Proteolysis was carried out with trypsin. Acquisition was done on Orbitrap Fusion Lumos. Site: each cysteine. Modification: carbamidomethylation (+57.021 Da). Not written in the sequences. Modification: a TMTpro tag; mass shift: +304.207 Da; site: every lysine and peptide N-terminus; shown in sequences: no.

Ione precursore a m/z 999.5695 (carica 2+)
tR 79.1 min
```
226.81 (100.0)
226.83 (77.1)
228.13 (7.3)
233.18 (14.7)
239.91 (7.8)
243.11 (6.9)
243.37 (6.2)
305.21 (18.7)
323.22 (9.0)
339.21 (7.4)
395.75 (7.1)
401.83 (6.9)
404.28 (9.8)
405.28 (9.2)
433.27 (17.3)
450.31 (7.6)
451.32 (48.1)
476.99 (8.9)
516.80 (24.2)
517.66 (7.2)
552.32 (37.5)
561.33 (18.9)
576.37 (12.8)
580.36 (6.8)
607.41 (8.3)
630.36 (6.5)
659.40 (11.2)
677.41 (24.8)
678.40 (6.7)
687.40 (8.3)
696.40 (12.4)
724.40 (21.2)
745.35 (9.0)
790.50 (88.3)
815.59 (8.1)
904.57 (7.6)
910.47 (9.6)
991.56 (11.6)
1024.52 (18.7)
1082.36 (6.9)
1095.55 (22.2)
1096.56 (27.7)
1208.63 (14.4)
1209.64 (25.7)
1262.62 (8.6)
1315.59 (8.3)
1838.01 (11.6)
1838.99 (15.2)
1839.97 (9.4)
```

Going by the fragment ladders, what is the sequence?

A precursor at m/z 999.5695 with charge 2+ means a neutral mass of 1997.124 Da.

y ions in order from the C-terminus, measured from water plus a proton (19.018):
y1 451.32: +432.30 = K(+304.21)
y2 580.36: +129.04 = E
y4 790.50: +210.14 = tentatively L/I + P, order unknown
Interval from the last y ion to the full peptide (MH+): 1207.63 = an unassigned stretch

Series: b; read from: N-terminus; start: a proton (1.007):
b1 433.27: +432.26 = Q with the terminal +304.21
b2 561.33: +128.06 = Q
b3 724.40: +163.07 = Y
b4 910.47: +186.07 = W
b5 1024.52: +114.05 = N
b6 1095.55: +71.03 = A
b7 1208.63: +113.08 = L/I

The steps fix QQYWNAL[gap 210.14]EK, where a mass stands for residues that they leave open. Each L may be isoleucine.

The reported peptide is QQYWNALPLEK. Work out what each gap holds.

PL weighs 210.137, for the gap of 210.14.
Its calculated mass is 1997.123 Da, and the precursor gives 1997.124.

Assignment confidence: 0.95
Fragment matches: whole tag (305.21), a1 (405.28), b1 (433.27), y1 (451.32), b2 (561.33), y2 (580.36), a3 (696.40), b3 (724.40), y4 (790.50), b4 (910.47), b5 (1024.52), b6 (1095.55), b6 iso1 (1096.56), b7 (1208.63)